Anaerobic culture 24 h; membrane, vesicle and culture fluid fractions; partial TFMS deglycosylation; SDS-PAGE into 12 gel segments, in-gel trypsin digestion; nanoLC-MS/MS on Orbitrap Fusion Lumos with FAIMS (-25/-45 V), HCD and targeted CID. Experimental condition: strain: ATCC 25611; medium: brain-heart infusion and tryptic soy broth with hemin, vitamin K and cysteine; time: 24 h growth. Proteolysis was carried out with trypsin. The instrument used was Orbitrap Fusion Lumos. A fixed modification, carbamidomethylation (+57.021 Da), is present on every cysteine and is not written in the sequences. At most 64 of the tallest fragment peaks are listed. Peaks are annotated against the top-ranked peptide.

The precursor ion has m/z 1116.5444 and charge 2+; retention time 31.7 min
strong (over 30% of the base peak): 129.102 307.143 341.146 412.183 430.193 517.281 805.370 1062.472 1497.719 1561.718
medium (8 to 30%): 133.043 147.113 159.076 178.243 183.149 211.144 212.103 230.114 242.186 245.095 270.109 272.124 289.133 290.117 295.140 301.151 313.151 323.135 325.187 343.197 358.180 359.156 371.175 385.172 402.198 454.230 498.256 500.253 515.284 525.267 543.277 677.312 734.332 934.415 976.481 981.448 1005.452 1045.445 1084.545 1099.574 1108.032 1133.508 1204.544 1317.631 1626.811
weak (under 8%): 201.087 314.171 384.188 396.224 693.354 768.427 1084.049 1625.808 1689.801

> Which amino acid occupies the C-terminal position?
K = lysine.

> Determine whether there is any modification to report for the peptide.
Yes. On the peptide: oxidation on M9.

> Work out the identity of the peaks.
  147.113 y(1) +K
  307.143 y(2) +C
  517.281 y(4) +PI
  677.312 y(5) +C
  734.332 y(6) +G
  805.370 y(7) +A
  934.415 y(8) +E
  1005.452 y(9) +A
  1062.472 y(10) +G
  1133.508 y(11) +A
  1204.544 y(12) +A
  1317.631 y(13) +I
  1561.718 y(15) +PM[Oxidation]
  1689.801 y(16) +K
  201.087 b(2) +EA
  359.156 b(4) +SA
  430.193 b(5) +A
  543.277 b(6) +L
  768.427 b(8) +KP
  1099.574 b(11) +M[Oxidation]IA
  129.102 y(1)-H2O
  289.133 y(2)-H2O
  290.117 y(2)-NH3
  500.253 y(4)-NH3
  1045.445 y(10)-NH3
  1497.719 y(15)-CH4SO
  1625.808 y(16)-CH4SO
  270.109 b(3)-H2O
  341.146 b(4)-H2O
  412.183 b(5)-H2O
  525.267 b(6)-H2O
  402.198 a(5)
  515.284 a(6)
  1084.545 prec-CH4SO++
  1108.032 prec-NH3++
  159.076 int(AS)
  183.149 int(PI-CO)
  211.144 int(PI)
  212.103 int(ASA-H2O)
  230.114 int(ASA)
  242.186 int(LK)
  245.095 int(PM[Oxidation])
  272.124 int(AEA)
  301.151 int(ASAA)
  343.197 int(SAAL)
  358.180 int(PM[Oxidation]I)
  371.175 int(CPI)
  133.043 imm C(cam)
  1626.811 y(16)-CH4SO iso1

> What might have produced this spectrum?
EASAALKPM[Oxidation]IAAGAEAGCPICK
Probability correct: 0.99

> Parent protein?
Pyruvate:ferredoxin (Flavodoxin) oxidoreductase (nifJ, A0A2M8TLQ2), residues 932 to 953 (other genes whose proteins hold it: 1).

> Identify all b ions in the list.
b2, b4, b5, b6, b8 and b11.

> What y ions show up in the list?
y1, y2, y4, y5, y6, y7, y8, y9, y10, y11, y12, y13, y15 and y16.